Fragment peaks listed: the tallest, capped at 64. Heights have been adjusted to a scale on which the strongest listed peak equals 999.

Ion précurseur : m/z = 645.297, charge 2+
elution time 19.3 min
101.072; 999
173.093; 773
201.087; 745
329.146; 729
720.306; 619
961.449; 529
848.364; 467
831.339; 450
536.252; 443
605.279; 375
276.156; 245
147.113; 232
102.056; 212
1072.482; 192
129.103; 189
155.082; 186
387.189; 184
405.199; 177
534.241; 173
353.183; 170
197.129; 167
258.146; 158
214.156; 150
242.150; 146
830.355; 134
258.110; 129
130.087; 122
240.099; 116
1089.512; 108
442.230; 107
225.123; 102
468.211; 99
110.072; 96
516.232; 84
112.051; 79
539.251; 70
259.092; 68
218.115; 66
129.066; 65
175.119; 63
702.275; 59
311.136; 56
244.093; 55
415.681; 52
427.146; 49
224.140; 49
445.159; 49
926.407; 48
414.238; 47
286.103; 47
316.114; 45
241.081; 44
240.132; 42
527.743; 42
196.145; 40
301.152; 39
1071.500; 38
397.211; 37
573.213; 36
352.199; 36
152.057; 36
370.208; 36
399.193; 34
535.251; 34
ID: AEQLQDAEEEK, 99%
PTMs: none
Formula: C52H84N14O24
Bond coverage: 9 of 10
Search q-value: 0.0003
From protein: Thioredoxin-related transmembrane protein 4 (TMX4, Q9H1E5)
Position in protein: 238-248
Neutral mass: 1288.579 Da
Order not shown by the fragments: A1-E2
Peak assignments: y1 +K (147.113) | y2 +E (276.156) | y3 +E (405.199) | y4 +E (534.241) | y5 +A (605.279) | y6 +D (720.306) | y7 +Q (848.364) | y8 +L (961.449) | y9 +Q (1089.512) | b2 +AE (201.087) | b3 +Q (329.146) | b4 +L (442.230) | y1-H2O (129.103) | y1-NH3 (130.087) | y2-H2O (258.146) | y3-H2O (387.189) | y4-H2O (516.232) | y7-H2O (830.355) | y7-NH3 (831.339) | y7-H2O++ (415.681) | y9-H2O (1071.500) | y9-NH3 (1072.482) | y9-H2O++ (536.252) | b3-H2O (311.136) | a2 (173.093) | a3 (301.152) | a4 (414.238) | internal-QL-CO (214.156) | internal-EQ-H2O (240.099) | internal-EE-H2O (241.081) | internal-QL (242.150) | internal-QD (244.093) | internal-EQ (258.110) | internal-EE (259.092) | internal-DAE (316.114) | internal-QLQ (370.208) | internal-DAEE (445.159) | imm(Q) (101.072) | imm(E) (102.056)

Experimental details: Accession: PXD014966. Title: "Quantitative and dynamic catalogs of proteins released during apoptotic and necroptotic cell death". The biological source of the sample is Homo sapiens. Urea denaturation and sonication, DTT reduction, iodoacetamide alkylation, LysC/trypsin overnight digestion, C18 StageTip cleanup; label-free LC-MS/MS on Orbitrap instruments. The protease used was trypsin. Method used for fragmentation: HCD.